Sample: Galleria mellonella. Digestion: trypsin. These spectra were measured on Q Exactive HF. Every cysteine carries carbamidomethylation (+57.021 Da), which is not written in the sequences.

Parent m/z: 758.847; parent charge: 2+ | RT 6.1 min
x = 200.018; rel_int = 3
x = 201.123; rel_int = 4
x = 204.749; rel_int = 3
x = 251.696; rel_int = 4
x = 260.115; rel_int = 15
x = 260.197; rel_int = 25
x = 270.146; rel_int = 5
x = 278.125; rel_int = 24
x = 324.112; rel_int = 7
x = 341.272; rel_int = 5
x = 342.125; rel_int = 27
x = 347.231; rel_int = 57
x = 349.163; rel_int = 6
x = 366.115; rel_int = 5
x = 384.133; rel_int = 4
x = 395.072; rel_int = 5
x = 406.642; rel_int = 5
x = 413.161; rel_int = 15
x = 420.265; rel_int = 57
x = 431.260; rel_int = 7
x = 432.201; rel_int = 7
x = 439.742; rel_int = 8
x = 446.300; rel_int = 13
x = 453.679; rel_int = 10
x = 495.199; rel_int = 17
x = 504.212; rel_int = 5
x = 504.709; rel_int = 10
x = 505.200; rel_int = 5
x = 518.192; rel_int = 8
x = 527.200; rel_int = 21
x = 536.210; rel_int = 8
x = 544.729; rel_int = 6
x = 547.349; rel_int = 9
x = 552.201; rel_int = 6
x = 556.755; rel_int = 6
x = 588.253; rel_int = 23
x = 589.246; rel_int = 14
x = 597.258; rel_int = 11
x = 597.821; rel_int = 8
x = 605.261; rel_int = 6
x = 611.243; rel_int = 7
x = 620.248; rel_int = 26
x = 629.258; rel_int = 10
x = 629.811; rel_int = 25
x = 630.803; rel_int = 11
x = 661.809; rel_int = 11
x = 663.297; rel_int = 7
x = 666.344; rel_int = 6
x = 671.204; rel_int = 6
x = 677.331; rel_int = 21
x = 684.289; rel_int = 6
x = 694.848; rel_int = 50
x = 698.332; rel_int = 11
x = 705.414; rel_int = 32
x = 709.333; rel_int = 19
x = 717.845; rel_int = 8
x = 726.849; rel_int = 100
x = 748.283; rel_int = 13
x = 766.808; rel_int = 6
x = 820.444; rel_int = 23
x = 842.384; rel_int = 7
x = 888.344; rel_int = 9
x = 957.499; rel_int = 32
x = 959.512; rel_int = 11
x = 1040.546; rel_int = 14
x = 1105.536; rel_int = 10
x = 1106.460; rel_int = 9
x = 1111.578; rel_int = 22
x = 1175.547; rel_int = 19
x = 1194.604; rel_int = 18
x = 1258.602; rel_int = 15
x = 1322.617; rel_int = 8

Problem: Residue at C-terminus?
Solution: Residue: lysine (K).

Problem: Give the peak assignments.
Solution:
* 260.197 = y2 +LK
* 347.231 = y3 +S
* 446.300 = y4 +V
* 547.349 = y5 +T
* 705.414 = y7 +GT
* 820.444 = y8 +D
* 957.499 = y9 +H
* 1322.617 = y12 +M[+15.9949]AM[+15.9949]
* 661.809 = y12(2+)
* 342.125 = b3 +GHM[+15.9949]
* 413.161 = b4 +A
* 406.642 = b7(2+) +M[+15.9949]HD
* 536.210 = b10(2+) +GTT
* 629.258 = b12(2+) +VS
* 1040.546 = y10-CH4SO
* 1111.578 = y11-CH4SO
* 629.811 = y12-CH4SO(2+)
* 278.125 = b3-CH4SO
* 324.112 = b3-H2O
* 349.163 = b4-CH4SO
* 748.283 = b7-CH4SO
* 527.200 = b10-H2O(2+)
* 620.248 = b12-H2O(2+)
* 726.849 = p-CH4SO(2+)
* 366.115 = M[+15.9949]AM[+15.9949] internal

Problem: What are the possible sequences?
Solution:
1) GHM[+15.9949]AM[+15.9949]HDGTTVSLK | near certain, 99%

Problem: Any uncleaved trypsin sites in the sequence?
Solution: It has none.

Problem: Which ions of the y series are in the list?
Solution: y2, y3, y4, y5, y7, y8, y9 and y12.

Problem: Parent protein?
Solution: Basic juvenile hormone-suppressible protein 1 (LOC113509921, A0A6J1WF64), residues 355 to 368.